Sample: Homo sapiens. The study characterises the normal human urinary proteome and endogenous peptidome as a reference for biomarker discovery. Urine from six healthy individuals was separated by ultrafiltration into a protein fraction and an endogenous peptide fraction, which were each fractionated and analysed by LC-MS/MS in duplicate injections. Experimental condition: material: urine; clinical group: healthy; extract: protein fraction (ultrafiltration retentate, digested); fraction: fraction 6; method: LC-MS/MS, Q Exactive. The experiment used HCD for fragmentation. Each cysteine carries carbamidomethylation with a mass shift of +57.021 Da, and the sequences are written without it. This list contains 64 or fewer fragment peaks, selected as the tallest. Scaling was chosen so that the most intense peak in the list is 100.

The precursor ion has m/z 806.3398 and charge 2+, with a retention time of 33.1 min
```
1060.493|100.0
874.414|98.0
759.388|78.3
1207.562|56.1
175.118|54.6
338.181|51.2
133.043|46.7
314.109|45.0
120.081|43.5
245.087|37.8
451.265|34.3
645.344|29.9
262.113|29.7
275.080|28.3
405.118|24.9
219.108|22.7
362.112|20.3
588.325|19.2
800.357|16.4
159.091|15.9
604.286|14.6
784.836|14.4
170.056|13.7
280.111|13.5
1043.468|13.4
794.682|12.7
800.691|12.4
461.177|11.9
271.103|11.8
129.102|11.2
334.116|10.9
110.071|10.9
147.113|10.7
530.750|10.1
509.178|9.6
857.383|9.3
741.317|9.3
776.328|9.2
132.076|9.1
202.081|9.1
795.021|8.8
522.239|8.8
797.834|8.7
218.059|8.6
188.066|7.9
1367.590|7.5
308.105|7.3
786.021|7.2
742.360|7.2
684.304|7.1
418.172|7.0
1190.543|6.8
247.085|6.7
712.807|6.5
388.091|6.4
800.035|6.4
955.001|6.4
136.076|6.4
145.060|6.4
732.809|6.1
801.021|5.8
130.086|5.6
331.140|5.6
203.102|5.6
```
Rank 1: (+43.01)-SGGCFWDNGHLYR, 99%
Modified residues: carbamylation on the N-terminus; Elemental formula: C70H94N22O21S; Theoretical neutral mass: 1610.6685 Da; Precursor error: -2.1 ppm; Explained intensity: 72%; Protein's organism: Homo sapiens; Neutral mass: 1610.665 Da
Matched peaks: 175.118 = y1; 338.181 = y2; 451.265 = y3; 588.325 = y4; 645.344 = y5; 759.388 = y6; 874.414 = y7; 1060.493 = y8; 530.750 = y8(2+); 1207.562 = y9; 604.286 = y9(2+); 1367.590 = y10; 684.304 = y10(2+); 712.807 = y11(2+); 741.317 = y12(2+); 188.066 = b2; 245.087 = b3; 405.118 = b4; 742.360 = y6-17; 857.383 = y7-17; 1043.468 = y8-17; 522.239 = y8-17(2+); 1190.543 = y9-17; 732.809 = y12-17(2+); 170.056 = b2-18; 797.834 = p-17(2+); 218.059 = GC internal; 275.080 = GGC internal; 280.111 = CF-28 internal; 308.105 = CF internal; 110.071 = imm H; 120.081 = imm F; 133.043 = imm C(cam); 136.076 = imm Y; 159.091 = imm W